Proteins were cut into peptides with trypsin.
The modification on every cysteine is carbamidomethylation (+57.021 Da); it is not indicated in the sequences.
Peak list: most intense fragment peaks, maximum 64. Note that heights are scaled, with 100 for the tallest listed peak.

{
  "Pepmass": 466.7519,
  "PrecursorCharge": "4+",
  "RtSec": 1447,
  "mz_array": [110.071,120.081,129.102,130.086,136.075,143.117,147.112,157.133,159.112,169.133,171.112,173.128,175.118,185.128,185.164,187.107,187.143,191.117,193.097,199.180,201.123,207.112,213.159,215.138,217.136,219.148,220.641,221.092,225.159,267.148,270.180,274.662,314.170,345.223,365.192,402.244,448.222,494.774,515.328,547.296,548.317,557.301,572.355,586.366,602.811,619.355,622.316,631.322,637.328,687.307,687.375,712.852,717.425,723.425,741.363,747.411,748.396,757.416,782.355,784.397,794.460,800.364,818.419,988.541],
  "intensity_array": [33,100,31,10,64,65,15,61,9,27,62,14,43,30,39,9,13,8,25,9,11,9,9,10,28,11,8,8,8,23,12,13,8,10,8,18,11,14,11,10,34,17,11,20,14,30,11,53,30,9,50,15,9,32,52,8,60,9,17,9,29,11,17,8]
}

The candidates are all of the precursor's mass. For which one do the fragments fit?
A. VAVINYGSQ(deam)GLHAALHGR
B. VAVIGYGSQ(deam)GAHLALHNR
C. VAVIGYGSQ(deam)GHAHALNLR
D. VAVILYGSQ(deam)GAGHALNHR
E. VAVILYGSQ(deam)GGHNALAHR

(C)
Totals of matched b and y ions: 6 for A, 11 for B, 14 for C, 5 for D and 4 for E.

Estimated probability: 95%
Identified fragments: [(110.071, "imm. H"), (136.075, "imm. Y"), (143.117, "a2"), (171.112, "b2"), (175.118, "y1"), (270.180, "b3"), (402.244, "y3"), (494.774, "y9^2+"), (515.328, "y4"), (586.366, "y5"), (602.811, "y11^2+"), (622.316, "y12-H2O^2+"), (631.322, "y12^2+"), (712.852, "y13^2+"), (723.425, "y6"), (741.363, "y14^2+"), (794.460, "y7"), (988.541, "y9")]